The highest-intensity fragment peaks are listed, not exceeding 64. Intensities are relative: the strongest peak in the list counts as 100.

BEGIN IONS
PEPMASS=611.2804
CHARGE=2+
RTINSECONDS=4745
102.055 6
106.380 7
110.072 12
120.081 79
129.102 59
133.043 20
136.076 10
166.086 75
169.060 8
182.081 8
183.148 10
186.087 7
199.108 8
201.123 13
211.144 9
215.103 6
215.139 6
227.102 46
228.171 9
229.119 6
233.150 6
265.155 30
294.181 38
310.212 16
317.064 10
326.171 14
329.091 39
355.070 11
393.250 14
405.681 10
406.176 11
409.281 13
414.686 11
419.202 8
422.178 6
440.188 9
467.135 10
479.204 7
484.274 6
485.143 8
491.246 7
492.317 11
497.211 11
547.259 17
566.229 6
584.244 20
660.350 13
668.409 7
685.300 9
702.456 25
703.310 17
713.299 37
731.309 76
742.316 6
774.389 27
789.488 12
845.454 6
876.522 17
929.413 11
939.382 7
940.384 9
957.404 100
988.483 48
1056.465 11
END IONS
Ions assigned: [(166.09, "y1"), (265.16, "y2"), (491.25, "y4"), (440.19, "b4"), (497.21, "b5"), (584.24, "b6"), (731.31, "b7"), (414.69, "b8++"), (957.40, "b9"), (479.20, "b9++"), (1056.47, "b10"), (422.18, "b4-H2O"), (566.23, "b6-H2O"), (713.30, "b7-H2O"), (405.68, "b8-H2O++"), (406.18, "b8-NH3++"), (939.38, "b9-H2O"), (940.38, "b9-NH3"), (703.31, "a7"), (929.41, "a9"), (199.11, "PE-CO internal"), (201.12, "EV-CO internal"), (227.10, "PE internal"), (229.12, "EV internal"), (326.17, "PEV internal"), (102.06, "imm E"), (110.07, "imm H"), (120.08, "imm F")]
Proposed peptide: NTSHGSFPEVF
Confidence: 0.99
Chemical formula: C55H76N14O18 | Precursor mass error: +0.0 ppm | Bond coverage: 7 of 10 | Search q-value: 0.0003 | Source protein: DNA-dependent protein kinase catalytic subunit (PRKDC, P78527) | Organism: Homo sapiens | Observed mass: 1220.546 Da | Order taken from the database: N1-H4

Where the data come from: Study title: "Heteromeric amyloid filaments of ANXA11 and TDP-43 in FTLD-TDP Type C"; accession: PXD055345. This one is from Homo sapiens. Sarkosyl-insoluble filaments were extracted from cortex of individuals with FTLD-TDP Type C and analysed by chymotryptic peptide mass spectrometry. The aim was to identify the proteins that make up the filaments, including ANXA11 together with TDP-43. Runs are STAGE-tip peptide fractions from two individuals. Experimental condition: material: prefrontal cortex, sarkosyl-insoluble filament extract; clinical group: FTLD-TDP type C; extract: sarkosyl-insoluble, chymotrypsin digest; fraction: 3. enzyme=chymotrypsin. Mass spectrometer Q Exactive Plus, fragmentation HCD.